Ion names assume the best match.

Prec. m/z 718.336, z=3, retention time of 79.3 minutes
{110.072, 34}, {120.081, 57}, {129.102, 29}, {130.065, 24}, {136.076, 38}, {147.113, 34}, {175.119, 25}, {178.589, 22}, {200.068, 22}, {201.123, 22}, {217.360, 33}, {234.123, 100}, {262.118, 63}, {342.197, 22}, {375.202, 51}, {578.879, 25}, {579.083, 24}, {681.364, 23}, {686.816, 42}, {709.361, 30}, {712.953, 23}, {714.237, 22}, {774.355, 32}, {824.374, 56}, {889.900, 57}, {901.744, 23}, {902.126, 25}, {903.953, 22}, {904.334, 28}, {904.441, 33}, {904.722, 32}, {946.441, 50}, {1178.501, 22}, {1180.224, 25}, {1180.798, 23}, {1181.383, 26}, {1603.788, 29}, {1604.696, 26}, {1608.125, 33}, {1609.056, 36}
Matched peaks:
m/z 175.119: y1
m/z 709.361: y6
m/z 824.374: y14++
m/z 889.900: y15++
m/z 946.441: y16++
m/z 262.118: b2
m/z 375.202: b3
m/z 234.123: a2
m/z 110.072: H immonium
m/z 120.081: F immonium
m/z 136.076: Y immonium
Best match: NFLMTYVDEHGHSVYGQR
Match probability: 90%
Molecular formula: C95H137N27O29S | Share of listed intensity explained: 42% | Backbone bonds with an ion: 5 of 17 | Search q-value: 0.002 | Organism: Phaffia rhodozyma | Observed mass: 2151.986 Da | Residues the ladder does not order: N1-F2, T5-H12, S13-Q17

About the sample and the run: The sample was prepared from Phaffia rhodozyma. Conditions of this sample: strain: CBS 6938; material: cells; time: 12 h culture; extract: K-ε-GG ubiquitin remnant peptide enrichment. Cleavage enzyme: trypsin. MS/MS on Q Exactive HF-X, fragmentation by HCD.